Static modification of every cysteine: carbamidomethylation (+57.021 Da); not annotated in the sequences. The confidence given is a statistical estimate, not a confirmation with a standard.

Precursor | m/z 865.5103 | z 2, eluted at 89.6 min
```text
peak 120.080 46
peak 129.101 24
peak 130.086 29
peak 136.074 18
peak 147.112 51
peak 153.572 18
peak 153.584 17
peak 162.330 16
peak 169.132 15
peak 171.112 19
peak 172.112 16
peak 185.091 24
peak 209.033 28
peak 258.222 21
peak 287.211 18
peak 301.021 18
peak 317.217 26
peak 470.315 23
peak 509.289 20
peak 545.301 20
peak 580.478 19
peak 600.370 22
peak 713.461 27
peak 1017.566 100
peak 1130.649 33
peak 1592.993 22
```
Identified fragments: F immonium at 120.080, y1-H2O at 129.101, y1-NH3 at 130.086, y1 at 147.112, internal GI at 171.112, internal PS at 185.091, y3 at 317.217, b9 2+ at 509.289, y6 at 600.370, y7 at 713.461, b9 at 1017.566, b10 at 1130.649
Call: RSLVFSLVDLPSVGIK
Probability: 90%
Monoisotopic mass: 1729.0138 Da; Mass error: -4.5 ppm; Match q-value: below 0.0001; Source protein: Protein TolB (tolB, A0A0K2GGW8); Protein positions: 70-85; Neutral mass: 1729.006 Da; Order not fixed by the main ion series: R1-D9, P11-V13, G14-I15

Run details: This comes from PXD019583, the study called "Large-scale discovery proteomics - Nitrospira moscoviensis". This one is from Nitrospira moscoviensis. For digestion, trypsin was used. Which instrument? Q Exactive.